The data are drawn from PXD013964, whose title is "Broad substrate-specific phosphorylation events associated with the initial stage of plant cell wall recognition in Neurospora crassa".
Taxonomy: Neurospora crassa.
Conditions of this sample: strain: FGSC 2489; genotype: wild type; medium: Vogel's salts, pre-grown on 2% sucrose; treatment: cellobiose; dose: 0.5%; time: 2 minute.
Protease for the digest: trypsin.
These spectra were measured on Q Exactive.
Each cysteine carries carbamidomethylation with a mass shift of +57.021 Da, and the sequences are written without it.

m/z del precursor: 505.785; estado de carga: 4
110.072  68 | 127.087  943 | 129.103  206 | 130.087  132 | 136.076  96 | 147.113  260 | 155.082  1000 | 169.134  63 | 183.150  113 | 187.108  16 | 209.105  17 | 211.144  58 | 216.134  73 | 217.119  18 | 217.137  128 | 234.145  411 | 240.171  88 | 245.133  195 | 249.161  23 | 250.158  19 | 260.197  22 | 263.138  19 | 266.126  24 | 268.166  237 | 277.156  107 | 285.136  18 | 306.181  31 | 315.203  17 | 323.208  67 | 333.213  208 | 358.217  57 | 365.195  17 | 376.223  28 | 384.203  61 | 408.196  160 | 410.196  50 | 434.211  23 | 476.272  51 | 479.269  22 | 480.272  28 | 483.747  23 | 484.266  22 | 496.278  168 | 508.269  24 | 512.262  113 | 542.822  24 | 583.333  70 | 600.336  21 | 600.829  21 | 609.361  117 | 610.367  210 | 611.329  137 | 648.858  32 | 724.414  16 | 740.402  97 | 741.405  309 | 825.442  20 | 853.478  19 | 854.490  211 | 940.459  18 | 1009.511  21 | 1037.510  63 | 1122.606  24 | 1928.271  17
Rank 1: VFHAGVLPDGNMRPVVAIK
Confidence in the match: 90%
PTMs: none
Chemical formula: C92H150N26O23S
Bond coverage: 8 of 18
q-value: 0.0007
Protein match: CENP-V/GFA domain-containing protein (NCU06301, Q7SAC9)
Organism: Neurospora crassa
Order not fixed by the main ion series: V1-H3, A4-G5, G10-A17
Fragment assignments: {"y1": 147.113, "y1-H2O": 129.103, "b6": 611.329, "y1-NH3": 130.087, "b5": 512.262, "a6": 583.333, "immonium H": 110.072, "b3": 384.203, "y12(2+)": 648.858, "y10(2+)": 542.822, "y2": 260.197, "a5": 484.266, "y11(2+)": 600.336, "b7": 724.414}